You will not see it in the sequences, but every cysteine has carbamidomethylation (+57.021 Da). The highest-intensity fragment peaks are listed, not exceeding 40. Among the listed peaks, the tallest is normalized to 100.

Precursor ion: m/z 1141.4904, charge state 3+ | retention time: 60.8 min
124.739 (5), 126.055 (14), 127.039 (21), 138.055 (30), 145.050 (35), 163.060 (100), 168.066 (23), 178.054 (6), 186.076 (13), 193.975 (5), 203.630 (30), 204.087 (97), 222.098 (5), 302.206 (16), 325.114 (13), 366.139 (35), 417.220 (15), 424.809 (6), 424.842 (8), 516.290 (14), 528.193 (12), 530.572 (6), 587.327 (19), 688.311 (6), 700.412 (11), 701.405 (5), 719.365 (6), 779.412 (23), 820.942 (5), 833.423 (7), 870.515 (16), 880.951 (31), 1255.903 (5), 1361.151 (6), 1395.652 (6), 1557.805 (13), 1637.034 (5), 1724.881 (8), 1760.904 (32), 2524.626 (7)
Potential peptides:
  N[Glycan:HexNAc2Hex9]MSNQLGLLAVNQR (confidence 90%)
Calculated monoisotopic mass: 3421.4435 Da
Cleavages seen: 5 of 13
Protein match: Myeloperoxidase (MPO, P05164)
Protein positions: 355-368
Organism: Homo sapiens
Measured neutral mass: 3421.449 Da
Stretches of unproven order: N1-L6, G7-L8, N12-R14
Interpreted peaks: {"ox HexNAc fragment": 138.055, "ox HexNAc-2H2O": 168.066, "ox HexNAc-H2O": 186.076, "ox HexNAc": 204.087, "ox HexHexNAc": 366.139, "y(3)+": 417.220, "y(4)+": 516.290, "ox Hex2HexNAc": 528.193, "y(5)+": 587.327, "b(6)+": 688.311, "y(6)+": 700.412, "Y0++": 779.412, "y(8)+": 870.515, "Y1++": 880.951, "Y0+": 1557.805, "Y1+": 1760.904}

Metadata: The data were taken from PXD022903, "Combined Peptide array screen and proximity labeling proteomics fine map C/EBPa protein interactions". Taxonomy: Homo sapiens. Recorded for this sample: strain: NB4; material: cells; genotype: BirA* ligase only (control); extract: neutravidin pulldown of biotinylated proteins; method: BioID, label-free DDA, Q Exactive HF-X. The proteins underwent trypsin digestion. MS2 fragmentation method: HCD.